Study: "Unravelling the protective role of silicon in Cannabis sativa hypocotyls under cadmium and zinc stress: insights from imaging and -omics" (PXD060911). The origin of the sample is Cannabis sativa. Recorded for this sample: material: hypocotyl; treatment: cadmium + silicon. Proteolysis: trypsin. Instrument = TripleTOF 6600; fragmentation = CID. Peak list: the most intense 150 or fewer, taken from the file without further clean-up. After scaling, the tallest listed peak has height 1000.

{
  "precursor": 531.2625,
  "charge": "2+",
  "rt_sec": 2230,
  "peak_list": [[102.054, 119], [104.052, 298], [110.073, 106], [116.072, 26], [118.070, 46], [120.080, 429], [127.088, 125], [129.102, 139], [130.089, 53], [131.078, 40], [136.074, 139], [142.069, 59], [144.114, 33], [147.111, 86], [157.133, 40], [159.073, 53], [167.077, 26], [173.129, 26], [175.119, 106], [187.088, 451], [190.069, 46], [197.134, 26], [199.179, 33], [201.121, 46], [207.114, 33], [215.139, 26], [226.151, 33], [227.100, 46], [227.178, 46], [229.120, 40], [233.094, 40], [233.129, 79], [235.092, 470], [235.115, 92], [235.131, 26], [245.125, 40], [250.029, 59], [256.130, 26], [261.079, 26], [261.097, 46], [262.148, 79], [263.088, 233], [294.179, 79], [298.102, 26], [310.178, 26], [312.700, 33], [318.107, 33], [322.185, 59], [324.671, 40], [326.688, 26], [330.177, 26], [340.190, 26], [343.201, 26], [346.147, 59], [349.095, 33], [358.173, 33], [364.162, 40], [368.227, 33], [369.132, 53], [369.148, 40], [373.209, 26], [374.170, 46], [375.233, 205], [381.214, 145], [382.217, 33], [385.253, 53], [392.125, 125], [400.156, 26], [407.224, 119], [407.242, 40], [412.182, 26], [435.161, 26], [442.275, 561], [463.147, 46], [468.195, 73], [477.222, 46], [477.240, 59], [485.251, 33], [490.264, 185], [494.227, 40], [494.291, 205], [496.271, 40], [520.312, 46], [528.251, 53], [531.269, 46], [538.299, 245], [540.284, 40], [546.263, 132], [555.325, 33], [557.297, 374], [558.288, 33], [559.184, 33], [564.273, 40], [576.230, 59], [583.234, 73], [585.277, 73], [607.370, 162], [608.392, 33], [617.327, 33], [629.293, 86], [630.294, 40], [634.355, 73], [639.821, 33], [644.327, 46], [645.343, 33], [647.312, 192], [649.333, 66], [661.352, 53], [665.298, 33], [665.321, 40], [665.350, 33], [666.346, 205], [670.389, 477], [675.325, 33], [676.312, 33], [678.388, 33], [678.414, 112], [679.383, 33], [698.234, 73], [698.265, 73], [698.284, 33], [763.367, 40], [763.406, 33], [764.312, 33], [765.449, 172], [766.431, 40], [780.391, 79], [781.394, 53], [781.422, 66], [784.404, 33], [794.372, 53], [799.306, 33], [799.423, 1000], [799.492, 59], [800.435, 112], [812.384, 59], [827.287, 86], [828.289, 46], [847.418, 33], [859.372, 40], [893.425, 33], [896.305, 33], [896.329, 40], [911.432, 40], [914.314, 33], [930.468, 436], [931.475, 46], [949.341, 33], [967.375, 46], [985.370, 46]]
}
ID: MMELDGPLR
Assignment confidence: confident, 99%
Precursor mass error: +5.6 ppm | Explained intensity: 35% | Bond coverage: 7 of 8 | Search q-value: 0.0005 | Neutral mass: 1060.510 Da
Fragment matches:
immonium E	102.054
immonium M	104.052
y1	175.119
a2	235.092
b2	263.088
y6-H2O++	326.688
y3-NH3	368.227
int. MEL	374.170
y3	385.253
b3	392.125
y4	442.275
y5-NH3	540.284
y5	557.297
y6	670.389
y7-H2O	781.422
y7	799.423
y8	930.468
y8 M+1	931.475
Probably co-isolated: HPELSTFNQYLSR, charge 3, m/z 531.27; its peaks: y2 262.148, b3 364.162, y3 375.233, b4 477.240, y4 538.299, b5 564.273, b6 665.321, y6 780.391, b7 812.384